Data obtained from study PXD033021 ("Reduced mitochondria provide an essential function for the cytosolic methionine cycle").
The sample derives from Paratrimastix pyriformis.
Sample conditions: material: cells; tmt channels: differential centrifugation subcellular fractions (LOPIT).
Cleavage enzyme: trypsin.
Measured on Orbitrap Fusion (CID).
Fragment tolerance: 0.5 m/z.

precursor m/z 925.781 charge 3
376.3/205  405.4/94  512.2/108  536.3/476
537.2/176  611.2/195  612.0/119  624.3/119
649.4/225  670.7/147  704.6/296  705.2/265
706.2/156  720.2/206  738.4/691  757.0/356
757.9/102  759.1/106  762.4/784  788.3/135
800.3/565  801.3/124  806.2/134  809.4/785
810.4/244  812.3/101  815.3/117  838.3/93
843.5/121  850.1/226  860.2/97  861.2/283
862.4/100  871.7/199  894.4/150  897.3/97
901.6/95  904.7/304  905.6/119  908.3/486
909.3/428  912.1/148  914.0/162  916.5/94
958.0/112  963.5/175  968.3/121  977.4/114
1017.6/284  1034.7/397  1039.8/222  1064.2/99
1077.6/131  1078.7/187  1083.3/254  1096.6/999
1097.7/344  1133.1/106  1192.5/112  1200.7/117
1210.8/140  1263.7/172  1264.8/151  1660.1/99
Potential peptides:
1. ISDPVVSYSESVTAESSEVC(cam)LC(cam)K(tmt), probability 99%
Modified residues: carbamidomethylation on C20, carbamidomethylation on C22 and a TMT 6/10/11-plex tag on K23 | Molecular formula: C114[13C]4H192N27[15N]O44S2 | Calculated monoisotopic mass: 2774.3193 Da | Share of listed intensity explained: 34% | Cleavages seen: 12 of 22 | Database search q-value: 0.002 | Neutral mass: 2774.321 Da | Order not fixed by the main ion series: I1-V5, S9-E10, T13-E18
Identified fragments:
mz,ion
376.3,y1
405.4,y4++
512.2,b5
536.3,y2
537.2,y2 M+1
611.2,b6
649.4,y3
757.0,y11++
806.2,y12++
809.4,y4
810.4,y4 M+1
850.1,y13++
908.3,y5
958.0,y15++
1039.8,y16++
1064.2,b20++
1077.6,b10
1083.3,y17++
1200.7,b22++
1263.7,b12
1264.8,b12 M+1